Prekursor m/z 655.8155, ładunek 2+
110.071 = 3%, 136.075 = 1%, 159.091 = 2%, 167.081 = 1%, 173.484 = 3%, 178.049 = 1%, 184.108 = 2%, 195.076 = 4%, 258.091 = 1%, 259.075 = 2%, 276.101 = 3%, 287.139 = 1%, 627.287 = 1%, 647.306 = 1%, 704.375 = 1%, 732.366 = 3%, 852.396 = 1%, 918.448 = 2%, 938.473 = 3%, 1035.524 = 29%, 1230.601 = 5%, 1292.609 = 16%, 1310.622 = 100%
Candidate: QM[Oxidation]PPTIEGHWV
Posterior probability: 90%
Modified residues: oxidation on M2; Formula: C59H87N15O17S; Calculated monoisotopic mass: 1309.6125 Da; Precursor mass error: +3.0 ppm; Source protein: Protein APCDD1 (APCDD1, Q8J025); Residues the ladder does not order: Q1-M2, P4-I6, E7-V11
Peak labels: immonium H = 110.07, immonium W = 159.09, b2-H2O = 258.09, b2-NH3 = 259.08, b2 = 276.10, y5 = 627.29, prec-NH3²⁺ = 647.31, b8-H2O = 852.40, y8 = 938.47, y9 = 1035.52, prec = 1310.62

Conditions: The sample derives from Homo sapiens. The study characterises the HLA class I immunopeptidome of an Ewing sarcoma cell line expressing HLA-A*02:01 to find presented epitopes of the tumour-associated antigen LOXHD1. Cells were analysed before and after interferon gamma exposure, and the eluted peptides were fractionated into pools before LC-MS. Recorded for this sample: run type: fraction series; strain: SK-N-MC expressing HLA-A*02:01; material: cells; health: Ewing sarcoma; treatment: untreated; extract: HLA class I peptides (bb7.2 immunoprecipitation); fraction: 6. These are peptides measured without any protease digest. Spectra were acquired on Orbitrap Fusion.